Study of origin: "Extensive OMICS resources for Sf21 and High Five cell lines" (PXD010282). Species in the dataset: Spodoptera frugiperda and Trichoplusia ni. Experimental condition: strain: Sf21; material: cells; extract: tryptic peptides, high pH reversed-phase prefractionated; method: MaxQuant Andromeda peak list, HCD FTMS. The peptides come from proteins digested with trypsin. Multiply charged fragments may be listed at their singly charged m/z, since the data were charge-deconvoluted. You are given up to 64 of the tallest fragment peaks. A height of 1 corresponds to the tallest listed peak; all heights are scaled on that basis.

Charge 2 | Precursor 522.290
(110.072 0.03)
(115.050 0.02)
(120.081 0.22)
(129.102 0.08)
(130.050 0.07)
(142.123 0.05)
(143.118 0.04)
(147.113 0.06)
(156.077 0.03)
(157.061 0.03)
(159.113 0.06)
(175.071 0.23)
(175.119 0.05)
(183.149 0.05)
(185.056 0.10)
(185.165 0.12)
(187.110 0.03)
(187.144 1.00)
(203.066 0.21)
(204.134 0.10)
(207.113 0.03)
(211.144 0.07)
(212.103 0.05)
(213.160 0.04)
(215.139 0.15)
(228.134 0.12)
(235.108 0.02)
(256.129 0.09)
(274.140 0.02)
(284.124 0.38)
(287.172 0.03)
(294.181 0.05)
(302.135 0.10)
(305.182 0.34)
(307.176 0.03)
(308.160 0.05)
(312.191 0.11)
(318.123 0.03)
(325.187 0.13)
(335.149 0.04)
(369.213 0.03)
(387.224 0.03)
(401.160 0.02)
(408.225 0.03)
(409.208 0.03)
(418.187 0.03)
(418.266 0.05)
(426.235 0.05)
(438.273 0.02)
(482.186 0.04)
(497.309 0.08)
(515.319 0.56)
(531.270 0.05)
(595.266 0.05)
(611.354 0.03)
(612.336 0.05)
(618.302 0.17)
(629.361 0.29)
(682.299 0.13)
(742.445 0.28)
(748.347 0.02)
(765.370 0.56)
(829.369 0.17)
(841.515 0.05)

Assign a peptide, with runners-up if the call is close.
DSVINPLTGK, near certain

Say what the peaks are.
| m/z | ion |
|---|---|
| 187.144 | internal-LT-28 |
| 515.319 | y(5) |
| 284.124 | b(3)-18 |
| 305.182 | y(3) |
| 629.361 | y(6) |
| 742.445 | y(7) |
| 175.071 | a(2) |
| 203.066 | b(2) |
| 215.139 | internal-LT |
| 325.187 | internal-INP |
| 185.165 | internal-VI-28 |
| 228.134 | internal-IN |
| 312.191 | internal-PLT |
| 204.134 | y(2) |
| 185.056 | b(2)-18 |
| 302.135 | b(3) |
| 129.102 | y(1)-18 |
| 497.309 | y(5)-18 |
| 211.144 | internal-PL |
| 147.113 | y(1) |
| 612.336 | y(6)-17 |
| 426.235 | internal-NPLT |
| 418.266 | y(4) |
| 183.149 | internal-PL-28 |
| 841.515 | y(8) |
| 294.181 | internal-PLT-18 |
| 212.103 | internal-NP |
| 213.160 | internal-VI |
| 187.110 | y(2)-17 |
| 611.354 | y(6)-18 |
| 369.213 | internal-PLTG |
| 287.172 | y(3)-18 |
| 438.273 | internal-INPL |
| 274.140 | a(3) |

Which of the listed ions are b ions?
b2 and b3.

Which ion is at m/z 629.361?
Identity of m/z 629.361: y(6) - the last 6 residues (NPLTGK), charge 1+.